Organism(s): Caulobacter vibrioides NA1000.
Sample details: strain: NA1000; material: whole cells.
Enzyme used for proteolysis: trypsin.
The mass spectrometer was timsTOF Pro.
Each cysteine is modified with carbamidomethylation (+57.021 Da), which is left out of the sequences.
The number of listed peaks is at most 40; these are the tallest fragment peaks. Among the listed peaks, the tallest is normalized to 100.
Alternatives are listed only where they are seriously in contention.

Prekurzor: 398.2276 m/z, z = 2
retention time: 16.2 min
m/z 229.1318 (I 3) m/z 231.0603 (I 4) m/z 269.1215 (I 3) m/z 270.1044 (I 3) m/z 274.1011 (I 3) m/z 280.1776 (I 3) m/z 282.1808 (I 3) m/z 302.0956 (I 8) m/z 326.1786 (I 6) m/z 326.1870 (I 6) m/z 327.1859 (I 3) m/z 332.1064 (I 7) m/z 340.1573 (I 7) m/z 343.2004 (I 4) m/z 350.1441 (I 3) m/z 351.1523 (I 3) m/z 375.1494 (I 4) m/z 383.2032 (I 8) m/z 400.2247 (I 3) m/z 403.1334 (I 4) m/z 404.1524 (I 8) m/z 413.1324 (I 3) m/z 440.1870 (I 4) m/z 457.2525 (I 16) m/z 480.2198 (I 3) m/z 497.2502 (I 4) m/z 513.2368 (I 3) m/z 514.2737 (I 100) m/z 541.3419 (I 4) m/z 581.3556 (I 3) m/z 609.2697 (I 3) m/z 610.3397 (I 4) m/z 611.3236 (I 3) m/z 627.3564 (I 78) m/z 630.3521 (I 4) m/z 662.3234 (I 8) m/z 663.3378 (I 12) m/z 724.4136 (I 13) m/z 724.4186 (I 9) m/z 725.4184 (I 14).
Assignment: APLGGGPAR
Probability correct: 99%
PTMs: none
Chemical formula: C34H58N12O10
Calculated monoisotopic mass: 794.4399 Da
Backbone bonds with an ion: 5 of 8
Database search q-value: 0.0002
Source protein: Vitamin B12-dependent ribonucleotide reductase (CCNA_01966, A0A0H3C970)
Position in protein: 53-61
Neutral mass: 794.441 Da
Residues the ladder does not order: G6-R9
Labelled peaks: 514.2737 (y6), 627.3564 (y7), 457.2525 (y5), 724.4136 (y8), 383.2032 (y4-NH3), 326.1786 (y3-NH3), 610.3397 (y7-NH3), 497.2502 (y6-NH3), 282.1808 (b3), 400.2247 (y4), 229.1318 (y5 2+)